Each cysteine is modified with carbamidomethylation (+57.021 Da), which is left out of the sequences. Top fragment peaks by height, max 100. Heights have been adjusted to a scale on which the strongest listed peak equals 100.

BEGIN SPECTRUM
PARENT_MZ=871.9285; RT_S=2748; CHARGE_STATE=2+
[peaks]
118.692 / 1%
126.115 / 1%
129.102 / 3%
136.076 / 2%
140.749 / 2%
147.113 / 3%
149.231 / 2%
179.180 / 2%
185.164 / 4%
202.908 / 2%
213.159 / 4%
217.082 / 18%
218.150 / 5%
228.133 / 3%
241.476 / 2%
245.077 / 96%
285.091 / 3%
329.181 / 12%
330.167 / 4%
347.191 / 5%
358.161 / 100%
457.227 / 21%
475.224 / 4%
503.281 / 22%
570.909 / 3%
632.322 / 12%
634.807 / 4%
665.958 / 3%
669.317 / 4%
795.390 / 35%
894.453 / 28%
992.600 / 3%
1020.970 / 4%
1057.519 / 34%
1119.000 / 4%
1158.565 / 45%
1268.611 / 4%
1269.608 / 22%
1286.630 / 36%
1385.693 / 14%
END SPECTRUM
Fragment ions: 147.113 = y1 +K | 218.150 = y2 +A | 347.191 = y3 +E | 503.281 = y5 +GV | 632.322 = y6 +E | 795.390 = y7 +Y | 894.453 = y8 +V | 1057.519 = y9 +Y | 1158.565 = y10 +T | 1286.630 = y11 +Q | 1385.693 = y12 +V | 245.077 = b2 +DE | 358.161 = b3 +L | 457.227 = b4 +V | 129.102 = y1-H2O | 329.181 = y3-H2O | 1268.611 = y11-H2O | 1269.608 = y11-NH3 | 634.807 = y11-H2O++ | 217.082 = a2 | 330.167 = a3 | 185.164 = internal-LV-CO | 213.159 = internal-LV | 228.133 = internal-VQ | 136.076 = imm. Y
Match: DELVQTYVYEGVEAK
ID confidence: high
Other contenders: none close
Precursor mass error: +0.8 ppm
Bond coverage: 12 of 14
Protein match: Fatty acid-binding protein, intestinal (FABP2, P12104)
Residues: 112-126
Species: Homo sapiens
Order taken from the database: D1-E2, G11-V12

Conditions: Source species: Homo sapiens. Fragmentation mode: HCD.